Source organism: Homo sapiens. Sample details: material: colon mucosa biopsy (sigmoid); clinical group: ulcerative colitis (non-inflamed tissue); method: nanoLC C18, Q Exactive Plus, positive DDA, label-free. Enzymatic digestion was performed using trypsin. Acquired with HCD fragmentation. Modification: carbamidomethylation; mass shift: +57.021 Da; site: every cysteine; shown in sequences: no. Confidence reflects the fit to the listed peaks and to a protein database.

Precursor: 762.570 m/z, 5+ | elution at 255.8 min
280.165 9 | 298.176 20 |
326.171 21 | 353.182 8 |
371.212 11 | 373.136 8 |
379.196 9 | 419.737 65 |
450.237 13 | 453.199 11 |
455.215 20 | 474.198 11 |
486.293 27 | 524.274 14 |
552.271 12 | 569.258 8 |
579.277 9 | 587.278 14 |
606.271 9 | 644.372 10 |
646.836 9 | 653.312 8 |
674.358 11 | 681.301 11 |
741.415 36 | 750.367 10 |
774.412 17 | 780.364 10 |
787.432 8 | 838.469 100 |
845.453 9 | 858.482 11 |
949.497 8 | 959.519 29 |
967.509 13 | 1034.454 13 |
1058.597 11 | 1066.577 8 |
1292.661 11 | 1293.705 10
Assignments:
486.293  y4
741.415  y7 +PSA
371.212  y7++
838.469  y8 +P
419.737  y8++
967.509  y9 +E
1066.577  y10 +V
1292.661  y12 +PE
646.836  y12++
1034.454  b8
949.497  y9-H2O
474.198  b4-H2O
587.278  b5-H2O
280.165  internal PVT-H2O
298.176  internal PVT
326.171  internal EPV
353.182  internal PPSA
450.237  internal PPSAP
453.199  internal PEPE
455.215  internal EEPV
524.274  internal PVTPE
579.277  internal PPSAPE
Best candidate: DFQTLENWMLQTLN(deam)EEPVTPEPEVEPPSAPELK
Reliability: toss-up, 45%
Also possible: DFQTLENWMLQ(deam)TLNEEPVTPEPEVEPPSAPELK (long shot, 30%); DFQTLENWMLQTLNEEPVTPEPEVEPPSAPELK as its M+1 isotope (long shot, 10%)
Neutral mass: 3807.814 Da